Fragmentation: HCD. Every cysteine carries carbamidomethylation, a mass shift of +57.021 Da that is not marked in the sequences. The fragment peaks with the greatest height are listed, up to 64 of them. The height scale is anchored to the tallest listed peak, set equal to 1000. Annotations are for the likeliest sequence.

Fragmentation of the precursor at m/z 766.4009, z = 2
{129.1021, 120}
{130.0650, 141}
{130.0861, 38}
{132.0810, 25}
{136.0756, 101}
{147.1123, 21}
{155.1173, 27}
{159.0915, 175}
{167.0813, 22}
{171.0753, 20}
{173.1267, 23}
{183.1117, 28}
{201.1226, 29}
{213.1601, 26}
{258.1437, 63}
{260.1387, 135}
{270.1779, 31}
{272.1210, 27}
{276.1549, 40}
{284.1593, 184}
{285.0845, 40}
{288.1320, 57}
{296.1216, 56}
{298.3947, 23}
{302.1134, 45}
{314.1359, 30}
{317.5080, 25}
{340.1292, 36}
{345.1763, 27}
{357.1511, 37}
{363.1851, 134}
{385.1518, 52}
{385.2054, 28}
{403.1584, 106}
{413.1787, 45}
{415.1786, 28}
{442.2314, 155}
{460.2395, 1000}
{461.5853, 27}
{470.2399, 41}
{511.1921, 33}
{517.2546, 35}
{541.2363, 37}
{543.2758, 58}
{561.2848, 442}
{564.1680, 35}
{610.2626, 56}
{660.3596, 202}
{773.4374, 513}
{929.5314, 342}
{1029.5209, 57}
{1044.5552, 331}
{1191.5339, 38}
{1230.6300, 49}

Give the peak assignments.
147.1123: y1, 276.1549: y2, 363.1851: y3, 460.2395: y4, 561.2848: y5, 660.3596: y6, 773.4374: y7, 929.5314: y9, 1044.5552: y10, 1230.6300: y11, 201.1226: b2, 129.1021: y1-H2O, 130.0861: y1-NH3, 258.1437: y2-H2O, 345.1763: y3-H2O, 442.2314: y4-H2O, 543.2758: y5-H2O, 183.1117: b2-H2O, 284.1593: b3-H2O, 470.2399: b4-H2O, 173.1267: a2, 213.1601: int. VI, 260.1387: int. TW-CO, 270.1779: int. GVI, 272.1210: int. DGV, 288.1320: int. TW, 296.1216: int. PSE-H2O, 302.1134: int. WD, 314.1359: int. PSE, 385.1518: int. TWD-H2O, 385.2054: int. DGVI, 403.1584: int. TWD, 415.1786: int. TPSE, 159.0915: imm. W

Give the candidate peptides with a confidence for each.
ISTWDGVIVTPSEK
Confidence: firm
Close rivals: -

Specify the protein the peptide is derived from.
Interleukin enhancer-binding factor 2 (ILF2, Q12905), residues 343 to 356.